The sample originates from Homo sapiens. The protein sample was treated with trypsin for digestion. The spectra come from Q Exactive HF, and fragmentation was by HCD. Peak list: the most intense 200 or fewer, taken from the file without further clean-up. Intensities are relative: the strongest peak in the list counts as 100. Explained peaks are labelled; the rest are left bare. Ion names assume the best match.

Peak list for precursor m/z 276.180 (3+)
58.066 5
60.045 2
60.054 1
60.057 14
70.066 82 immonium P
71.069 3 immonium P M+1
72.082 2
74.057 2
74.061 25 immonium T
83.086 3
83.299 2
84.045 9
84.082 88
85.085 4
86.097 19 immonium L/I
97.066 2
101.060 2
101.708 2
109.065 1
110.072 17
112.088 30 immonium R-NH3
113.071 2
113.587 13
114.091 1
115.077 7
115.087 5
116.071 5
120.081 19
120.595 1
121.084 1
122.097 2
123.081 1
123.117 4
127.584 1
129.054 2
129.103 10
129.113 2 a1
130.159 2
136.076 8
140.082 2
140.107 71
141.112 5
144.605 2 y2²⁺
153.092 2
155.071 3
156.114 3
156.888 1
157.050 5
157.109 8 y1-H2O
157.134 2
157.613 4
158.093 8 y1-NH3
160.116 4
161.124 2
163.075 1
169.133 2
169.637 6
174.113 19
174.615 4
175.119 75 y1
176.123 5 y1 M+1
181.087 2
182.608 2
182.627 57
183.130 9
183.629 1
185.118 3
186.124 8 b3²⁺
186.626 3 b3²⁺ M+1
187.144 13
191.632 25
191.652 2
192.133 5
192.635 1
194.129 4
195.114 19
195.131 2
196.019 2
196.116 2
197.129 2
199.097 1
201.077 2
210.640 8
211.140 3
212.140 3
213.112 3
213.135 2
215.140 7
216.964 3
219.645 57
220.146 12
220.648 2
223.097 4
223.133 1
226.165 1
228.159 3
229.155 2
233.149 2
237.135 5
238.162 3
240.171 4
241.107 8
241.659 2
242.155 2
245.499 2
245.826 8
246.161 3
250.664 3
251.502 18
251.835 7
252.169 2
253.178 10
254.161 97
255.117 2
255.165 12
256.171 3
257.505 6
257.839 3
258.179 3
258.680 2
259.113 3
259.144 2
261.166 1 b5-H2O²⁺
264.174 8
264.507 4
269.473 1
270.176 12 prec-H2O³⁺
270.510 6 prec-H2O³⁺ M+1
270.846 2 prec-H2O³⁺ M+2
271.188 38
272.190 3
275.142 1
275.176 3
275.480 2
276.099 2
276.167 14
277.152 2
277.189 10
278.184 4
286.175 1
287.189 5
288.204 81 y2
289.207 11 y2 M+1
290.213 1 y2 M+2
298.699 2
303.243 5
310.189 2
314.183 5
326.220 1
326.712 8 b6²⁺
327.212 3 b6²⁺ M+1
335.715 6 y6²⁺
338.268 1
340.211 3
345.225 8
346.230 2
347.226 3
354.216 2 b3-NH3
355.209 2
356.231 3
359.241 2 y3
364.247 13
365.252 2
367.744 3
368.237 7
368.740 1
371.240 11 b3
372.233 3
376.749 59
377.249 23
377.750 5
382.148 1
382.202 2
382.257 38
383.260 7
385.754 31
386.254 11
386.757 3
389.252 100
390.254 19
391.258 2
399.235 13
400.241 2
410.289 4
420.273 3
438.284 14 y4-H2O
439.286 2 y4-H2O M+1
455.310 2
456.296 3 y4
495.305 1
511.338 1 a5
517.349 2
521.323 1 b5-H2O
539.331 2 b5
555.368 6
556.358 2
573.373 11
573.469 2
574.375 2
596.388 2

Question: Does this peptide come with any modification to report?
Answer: Negative.

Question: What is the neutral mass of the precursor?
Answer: By the relation M = (m/z − 1.00728) × 3, M is 825.518 Da.

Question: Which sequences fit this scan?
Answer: RTLPAIR, 95%

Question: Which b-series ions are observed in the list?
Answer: b3, b5 and b6.

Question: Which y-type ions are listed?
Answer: y1, y2, y3, y4 and y6.

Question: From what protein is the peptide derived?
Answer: Formimidoyltransferase-cyclodeaminase (FTCD, O95954), residues 136 to 142.

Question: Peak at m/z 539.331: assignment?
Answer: m/z 539.331 corresponds to b5, i.e. the first 5 residues (RTLPA), charge 1+.